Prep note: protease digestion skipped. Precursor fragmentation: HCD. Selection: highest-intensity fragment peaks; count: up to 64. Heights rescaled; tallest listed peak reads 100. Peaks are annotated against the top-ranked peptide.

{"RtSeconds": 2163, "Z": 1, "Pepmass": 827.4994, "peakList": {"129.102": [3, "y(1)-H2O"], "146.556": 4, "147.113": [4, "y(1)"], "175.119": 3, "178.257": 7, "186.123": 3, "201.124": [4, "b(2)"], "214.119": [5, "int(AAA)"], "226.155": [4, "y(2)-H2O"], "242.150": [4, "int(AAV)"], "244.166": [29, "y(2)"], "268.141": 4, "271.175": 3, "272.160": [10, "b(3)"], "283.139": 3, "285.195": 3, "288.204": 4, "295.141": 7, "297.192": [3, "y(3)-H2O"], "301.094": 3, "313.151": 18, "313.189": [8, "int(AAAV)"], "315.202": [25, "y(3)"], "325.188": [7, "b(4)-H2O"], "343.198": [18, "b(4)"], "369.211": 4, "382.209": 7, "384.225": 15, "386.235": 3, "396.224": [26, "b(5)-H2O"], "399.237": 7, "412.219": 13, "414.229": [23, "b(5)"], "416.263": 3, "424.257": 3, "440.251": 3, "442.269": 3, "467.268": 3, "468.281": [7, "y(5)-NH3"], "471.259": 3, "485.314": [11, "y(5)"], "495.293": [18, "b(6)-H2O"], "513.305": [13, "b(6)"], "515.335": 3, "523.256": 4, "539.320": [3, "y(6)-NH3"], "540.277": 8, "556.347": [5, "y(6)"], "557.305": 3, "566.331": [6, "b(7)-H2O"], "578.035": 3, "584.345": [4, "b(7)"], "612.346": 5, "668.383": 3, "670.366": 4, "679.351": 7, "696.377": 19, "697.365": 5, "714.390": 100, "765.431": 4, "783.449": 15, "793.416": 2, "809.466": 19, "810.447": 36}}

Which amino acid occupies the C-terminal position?
K, that is, lysine.

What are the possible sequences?
#1 SIAAAVAPK - 0.99

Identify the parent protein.
Protein MCM10 homolog (MCM10, Q7L590), residues 472 to 480.